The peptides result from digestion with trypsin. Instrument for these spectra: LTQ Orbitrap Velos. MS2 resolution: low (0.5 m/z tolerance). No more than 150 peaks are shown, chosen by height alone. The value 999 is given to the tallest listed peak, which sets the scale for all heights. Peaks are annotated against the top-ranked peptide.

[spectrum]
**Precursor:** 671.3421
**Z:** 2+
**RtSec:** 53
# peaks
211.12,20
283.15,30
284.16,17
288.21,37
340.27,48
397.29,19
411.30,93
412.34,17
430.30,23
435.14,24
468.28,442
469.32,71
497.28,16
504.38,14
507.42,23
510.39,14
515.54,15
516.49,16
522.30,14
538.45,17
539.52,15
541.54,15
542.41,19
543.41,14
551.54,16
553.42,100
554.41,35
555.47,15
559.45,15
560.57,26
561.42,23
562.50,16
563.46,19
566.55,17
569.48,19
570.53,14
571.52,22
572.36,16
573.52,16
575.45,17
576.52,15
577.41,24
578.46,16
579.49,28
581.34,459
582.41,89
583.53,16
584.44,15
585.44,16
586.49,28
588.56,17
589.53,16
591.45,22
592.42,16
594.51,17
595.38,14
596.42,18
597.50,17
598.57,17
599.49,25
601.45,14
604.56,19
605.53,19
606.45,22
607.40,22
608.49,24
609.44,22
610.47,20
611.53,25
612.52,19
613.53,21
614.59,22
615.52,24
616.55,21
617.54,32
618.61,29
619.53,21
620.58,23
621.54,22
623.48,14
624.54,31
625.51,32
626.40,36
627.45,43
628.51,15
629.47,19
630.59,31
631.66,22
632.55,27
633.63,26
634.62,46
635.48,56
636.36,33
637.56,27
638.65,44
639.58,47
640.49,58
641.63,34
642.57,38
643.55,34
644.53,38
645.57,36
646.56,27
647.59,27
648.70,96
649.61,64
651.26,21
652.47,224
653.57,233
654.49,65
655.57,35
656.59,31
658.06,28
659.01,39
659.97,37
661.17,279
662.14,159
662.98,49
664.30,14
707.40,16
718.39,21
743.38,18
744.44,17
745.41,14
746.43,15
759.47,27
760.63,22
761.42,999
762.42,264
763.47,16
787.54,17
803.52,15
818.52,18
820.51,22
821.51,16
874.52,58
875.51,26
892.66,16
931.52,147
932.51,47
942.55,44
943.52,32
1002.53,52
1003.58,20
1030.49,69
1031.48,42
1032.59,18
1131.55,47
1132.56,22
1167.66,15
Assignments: 761.42 -> y6, 874.52 -> y7 +I, 931.52 -> y8 +G, 1002.53 -> y9 +A, 1131.55 -> y10 +E, 340.27 -> b3 +(+26.02)-LAE, 411.30 -> b4 +A, 468.28 -> b5 +G, 581.34 -> b6 +I, 553.42 -> a6, 412.34 -> b4 M+1, 469.32 -> b5 M+1, 582.41 -> b6 M+1, 762.42 -> y6 M+1, 875.51 -> y7 M+1, 932.51 -> y8 M+1, 1003.58 -> y9 M+1, 1132.56 -> y10 M+1
Plausible peptides:
- (+26.02)-LAEAGIPTQMER 0.90
Modifications: an acetaldehyde adduct on the N-terminus
Explained intensity: 42%
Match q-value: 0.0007
Measured neutral mass: 1340.670 Da
Residues the ladder does not order: L1-A2, P7-R12